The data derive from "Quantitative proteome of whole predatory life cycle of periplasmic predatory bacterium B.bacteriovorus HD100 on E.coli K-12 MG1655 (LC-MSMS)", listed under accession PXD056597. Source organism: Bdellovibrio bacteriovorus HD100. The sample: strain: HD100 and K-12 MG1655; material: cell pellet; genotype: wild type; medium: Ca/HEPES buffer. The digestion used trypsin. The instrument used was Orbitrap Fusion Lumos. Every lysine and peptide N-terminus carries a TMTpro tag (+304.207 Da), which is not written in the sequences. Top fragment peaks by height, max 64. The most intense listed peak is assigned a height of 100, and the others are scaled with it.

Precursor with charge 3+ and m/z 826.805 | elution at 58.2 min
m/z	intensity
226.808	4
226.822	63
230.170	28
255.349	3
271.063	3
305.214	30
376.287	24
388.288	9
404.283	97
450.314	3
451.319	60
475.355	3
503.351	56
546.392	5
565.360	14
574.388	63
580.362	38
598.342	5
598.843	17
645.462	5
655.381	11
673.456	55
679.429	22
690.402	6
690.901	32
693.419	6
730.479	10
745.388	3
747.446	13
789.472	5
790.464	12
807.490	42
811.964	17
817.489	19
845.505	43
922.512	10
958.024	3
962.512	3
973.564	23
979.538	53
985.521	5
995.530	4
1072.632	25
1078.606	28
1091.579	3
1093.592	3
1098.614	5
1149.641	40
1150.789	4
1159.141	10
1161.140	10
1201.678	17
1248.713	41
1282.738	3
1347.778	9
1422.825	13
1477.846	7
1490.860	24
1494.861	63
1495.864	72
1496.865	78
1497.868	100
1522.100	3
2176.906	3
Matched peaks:
* 305.214 = tag ion
* 451.319 = y(1)
* 565.360 = y(2)
* 598.843 = b(6)++
* 655.381 = b(7)++
* 690.901 = b(8)++
* 693.419 = y(3)
* 747.446 = b(9)++
* 811.964 = b(10)++
* 985.521 = y(5)
* 1098.614 = y(6)
* 1282.738 = y(8)
Leading candidate: TKGGEDLALEYQNK (probable)
Cleavages seen: 8 of 13
Neutral mass: 2477.393 Da
Order not fixed by the main ion series: T1-D6
Probably mixed in: VVAVGDQVEK, 2+, precursor 826.50. Ions: b(2) 503.351, b(3) 574.388, y(2) 580.362, b(4) 673.456, y(3) 679.429, b(5) 730.479, y(4) 807.490, b(6) 845.505, y(5) 922.512, b(7) 973.564, y(6) 979.538, b(8) 1072.632, y(7) 1078.606, y(8) 1149.641, b(9) 1201.678, y(9) 1248.713